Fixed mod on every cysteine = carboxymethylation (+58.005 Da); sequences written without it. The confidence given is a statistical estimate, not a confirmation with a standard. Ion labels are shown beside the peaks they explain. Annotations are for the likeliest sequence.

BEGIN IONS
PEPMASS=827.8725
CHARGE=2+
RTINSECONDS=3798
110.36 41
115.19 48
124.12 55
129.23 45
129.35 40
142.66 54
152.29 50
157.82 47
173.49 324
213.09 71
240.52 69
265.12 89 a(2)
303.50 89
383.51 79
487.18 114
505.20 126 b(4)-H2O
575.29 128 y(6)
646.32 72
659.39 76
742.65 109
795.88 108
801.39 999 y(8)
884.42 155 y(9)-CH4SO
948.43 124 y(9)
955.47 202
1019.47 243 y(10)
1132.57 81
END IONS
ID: EYETLAM(ox)PEGSQAGR (0.90)
Molecular formula: C68H107N19O27S
Explained intensity: 51%
Bond coverage: 4 of 14
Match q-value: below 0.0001
Protein's organism: Homo sapiens
Neutral mass: 1653.730 Da

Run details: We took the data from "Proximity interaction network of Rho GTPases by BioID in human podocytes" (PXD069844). Sampled organism(s): Homo sapiens. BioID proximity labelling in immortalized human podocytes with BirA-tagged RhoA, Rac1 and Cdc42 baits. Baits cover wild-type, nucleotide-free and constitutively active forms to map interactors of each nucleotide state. Sample conditions: material: immortalized podocytes, streptavidin pulldown. The proteins underwent trypsin digestion. These spectra were measured on Orbitrap Fusion.